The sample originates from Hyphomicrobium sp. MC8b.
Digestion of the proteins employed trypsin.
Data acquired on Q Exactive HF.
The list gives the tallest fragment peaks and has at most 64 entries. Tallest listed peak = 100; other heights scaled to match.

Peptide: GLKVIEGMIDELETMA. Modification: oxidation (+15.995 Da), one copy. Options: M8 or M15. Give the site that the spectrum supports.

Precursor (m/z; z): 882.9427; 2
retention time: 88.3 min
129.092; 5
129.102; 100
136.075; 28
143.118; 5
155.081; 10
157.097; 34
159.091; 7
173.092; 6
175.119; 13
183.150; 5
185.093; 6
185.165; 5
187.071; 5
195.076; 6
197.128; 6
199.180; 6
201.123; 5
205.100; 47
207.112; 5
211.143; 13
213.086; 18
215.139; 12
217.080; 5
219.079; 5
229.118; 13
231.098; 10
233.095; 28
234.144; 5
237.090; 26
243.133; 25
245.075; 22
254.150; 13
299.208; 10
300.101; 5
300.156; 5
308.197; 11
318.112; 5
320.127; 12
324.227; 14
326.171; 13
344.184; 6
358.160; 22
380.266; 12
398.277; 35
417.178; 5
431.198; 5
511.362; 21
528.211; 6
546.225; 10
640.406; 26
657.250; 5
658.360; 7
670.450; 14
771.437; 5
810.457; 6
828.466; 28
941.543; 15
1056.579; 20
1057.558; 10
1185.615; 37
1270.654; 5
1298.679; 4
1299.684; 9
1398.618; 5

Judged by y2 at 237.090, b8 at 828.466 and b11 at 1185.615, the fit is to M15 and not to M8. The site turns out to be M15: GLKVIEGMIDELETM(ox)A.

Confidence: secure, 99%
Annotation: 143.12 [a2], 173.09 [y2-CH4SO], 219.08 [y2-H2O], 237.09 [y2], 299.21 [b3], 300.10 [int(EGM-H2O)], 300.16 [int(IEG)], 318.11 [int(EGM)], 320.13 [y3-H2O], 326.17 [int(LET-H2O)], 344.18 [int(LET)], 358.16 [int(IDE)], 380.27 [b4-H2O], 398.28 [b4], 417.18 [int(GMID)], 431.20 [int(IEGM)], 511.36 [b5], 640.41 [b6], 810.46 [b8-H2O], 828.47 [b8], 941.54 [b9], 1056.58 [b10], 1185.62 [b11]